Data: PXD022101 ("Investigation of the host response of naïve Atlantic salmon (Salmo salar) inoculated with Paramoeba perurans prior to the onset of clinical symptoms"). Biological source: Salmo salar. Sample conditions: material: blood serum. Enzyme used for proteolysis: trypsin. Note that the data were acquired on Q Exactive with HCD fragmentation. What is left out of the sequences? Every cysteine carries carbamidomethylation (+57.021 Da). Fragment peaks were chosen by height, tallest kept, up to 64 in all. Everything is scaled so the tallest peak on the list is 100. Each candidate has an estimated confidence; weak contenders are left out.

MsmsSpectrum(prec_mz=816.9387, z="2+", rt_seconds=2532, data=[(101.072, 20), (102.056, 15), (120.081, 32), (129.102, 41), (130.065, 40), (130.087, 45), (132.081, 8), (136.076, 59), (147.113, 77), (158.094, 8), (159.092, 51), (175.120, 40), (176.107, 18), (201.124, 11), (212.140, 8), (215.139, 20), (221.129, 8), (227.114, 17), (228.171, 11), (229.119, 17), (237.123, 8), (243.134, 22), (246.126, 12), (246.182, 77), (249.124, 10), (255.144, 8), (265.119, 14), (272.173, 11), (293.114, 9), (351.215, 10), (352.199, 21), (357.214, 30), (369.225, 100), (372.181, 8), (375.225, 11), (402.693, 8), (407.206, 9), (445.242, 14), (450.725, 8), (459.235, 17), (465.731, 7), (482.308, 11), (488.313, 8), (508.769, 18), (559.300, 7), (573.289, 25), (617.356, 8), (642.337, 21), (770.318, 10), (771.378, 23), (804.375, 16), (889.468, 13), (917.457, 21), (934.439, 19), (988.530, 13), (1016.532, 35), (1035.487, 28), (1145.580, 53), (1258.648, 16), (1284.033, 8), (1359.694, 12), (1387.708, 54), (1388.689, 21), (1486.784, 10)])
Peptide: SRYPWNIVEIEVK (prob. 0.99)
Chemical formula: C76H117N19O21 | Monoisotopic mass: 1631.8671 Da | Mass error: -2.6 ppm | Backbone bonds with an ion: 8 of 12 | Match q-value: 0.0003 | Protein: Complement factor H (LOC106595673, A0ABM3CBC1) | Position in protein: 793-805 | Taxon: Salmo salar
Marked peaks: 246.182 = y2+, 147.113 = y1+, 136.076 = immonium Y, 1387.708 = b11+, 1145.580 = b9+, 159.092 = immonium W, 130.087 = y1-NH3+, 129.102 = y1-H2O+, 1016.532 = b8+, 357.214 = y3-H2O+, 573.289 = b9++, 243.134 = EI internal, 917.457 = b7+, 215.139 = EI-CO internal, 508.769 = b8++, 227.114 = b2-NH3+, 229.119 = VE internal, 459.235 = b7++, 804.375 = b6+, 1258.648 = b10+, 102.056 = immonium E, 889.468 = a7+, 375.225 = y3+, 228.171 = y2-H2O+, 201.124 = VE-CO internal, 1486.784 = b12+, 407.206 = b3+, 402.693 = b6++, 617.356 = y5+, 450.725 = b7-NH3++, 488.313 = y4+